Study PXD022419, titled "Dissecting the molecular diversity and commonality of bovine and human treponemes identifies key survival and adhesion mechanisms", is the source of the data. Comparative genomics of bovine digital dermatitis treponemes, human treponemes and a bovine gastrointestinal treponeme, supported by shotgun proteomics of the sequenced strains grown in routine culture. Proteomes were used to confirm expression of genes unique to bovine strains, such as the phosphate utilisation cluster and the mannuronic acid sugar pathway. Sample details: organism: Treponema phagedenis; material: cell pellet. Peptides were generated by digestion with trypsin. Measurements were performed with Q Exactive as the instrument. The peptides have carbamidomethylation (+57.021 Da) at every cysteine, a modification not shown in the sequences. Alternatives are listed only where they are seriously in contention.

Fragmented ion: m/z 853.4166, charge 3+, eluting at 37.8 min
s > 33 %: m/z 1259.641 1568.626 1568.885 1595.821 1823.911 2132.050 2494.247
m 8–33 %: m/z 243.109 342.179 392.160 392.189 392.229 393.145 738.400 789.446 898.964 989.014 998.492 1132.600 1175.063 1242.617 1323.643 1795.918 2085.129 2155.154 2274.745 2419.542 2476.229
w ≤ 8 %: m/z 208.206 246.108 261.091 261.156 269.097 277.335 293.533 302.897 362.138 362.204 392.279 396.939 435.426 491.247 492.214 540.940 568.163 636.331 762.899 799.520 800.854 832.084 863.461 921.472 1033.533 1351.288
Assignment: QGFRPQGGFAGRPPAAPM(+15.99)PMETNK
Chance of being right: 60%
Alternatives: QGFRPQGGFAGRPPAAPMPM(+15.99)ETNK - 30%
The peaks do not settle the modification site.
Protein match: Translation initiation factor IF-2 (infB, A0AAE6IRQ9)
Position in protein: 232-255
Precursor neutral mass: 2557.228 Da
Peak labels (best match):
261.156  y2 +NK
362.204  y3 +T
491.247  y4 +E
1259.641  b12
762.899  b15++ +PPA
1595.821  b16 +A
1242.617  b12-NH3
832.084  parent-CH4SO+++